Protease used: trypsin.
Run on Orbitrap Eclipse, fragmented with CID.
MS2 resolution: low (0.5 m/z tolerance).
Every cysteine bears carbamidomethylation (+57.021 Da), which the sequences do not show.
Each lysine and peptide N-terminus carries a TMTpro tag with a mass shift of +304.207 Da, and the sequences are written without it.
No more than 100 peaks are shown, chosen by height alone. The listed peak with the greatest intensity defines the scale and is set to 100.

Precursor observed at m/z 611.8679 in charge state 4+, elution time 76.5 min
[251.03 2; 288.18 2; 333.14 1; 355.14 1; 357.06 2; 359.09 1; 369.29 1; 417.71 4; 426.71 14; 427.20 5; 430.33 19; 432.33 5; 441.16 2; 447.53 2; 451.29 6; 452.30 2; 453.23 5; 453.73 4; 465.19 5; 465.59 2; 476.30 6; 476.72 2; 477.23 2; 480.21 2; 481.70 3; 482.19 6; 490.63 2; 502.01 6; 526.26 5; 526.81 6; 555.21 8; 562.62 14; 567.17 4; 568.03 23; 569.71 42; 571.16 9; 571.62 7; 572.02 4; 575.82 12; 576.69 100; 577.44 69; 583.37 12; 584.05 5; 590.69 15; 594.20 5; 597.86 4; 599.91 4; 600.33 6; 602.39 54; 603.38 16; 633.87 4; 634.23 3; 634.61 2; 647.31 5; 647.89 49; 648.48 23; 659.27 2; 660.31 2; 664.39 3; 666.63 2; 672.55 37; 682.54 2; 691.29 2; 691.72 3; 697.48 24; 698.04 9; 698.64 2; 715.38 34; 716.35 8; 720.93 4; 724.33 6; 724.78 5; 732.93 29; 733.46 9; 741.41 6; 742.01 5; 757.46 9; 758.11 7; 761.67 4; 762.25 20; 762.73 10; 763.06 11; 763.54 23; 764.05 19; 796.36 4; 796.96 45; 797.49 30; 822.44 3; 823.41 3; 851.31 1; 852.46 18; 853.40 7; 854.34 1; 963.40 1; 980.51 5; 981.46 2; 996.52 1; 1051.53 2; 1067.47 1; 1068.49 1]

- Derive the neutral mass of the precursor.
  2443.442 Da, i.e. (m/z − 1.00728) × 4.

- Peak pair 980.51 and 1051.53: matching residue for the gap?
  The interval measures 71.02 and matches alanine (A), residue mass 71.04.

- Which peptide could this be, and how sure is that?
  KTLTLEVAQHLGDGVVR
How sure: high

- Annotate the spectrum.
  y8(2+) = 426.71, y4 = 430.33, y10(2+) = 526.26, y11(2+) = 575.82, b5(2+) = 583.37, y6 = 602.39, y6 isotope = 603.38, b6(2+) = 647.89, b13(3+) = 672.55, y7 = 715.38, y7 isotope = 716.35, b8(2+) = 732.93, b9(2+) = 796.96, y8 = 852.46, y8 isotope = 853.40, y9 = 980.51, y9 isotope = 981.46, y10 = 1051.53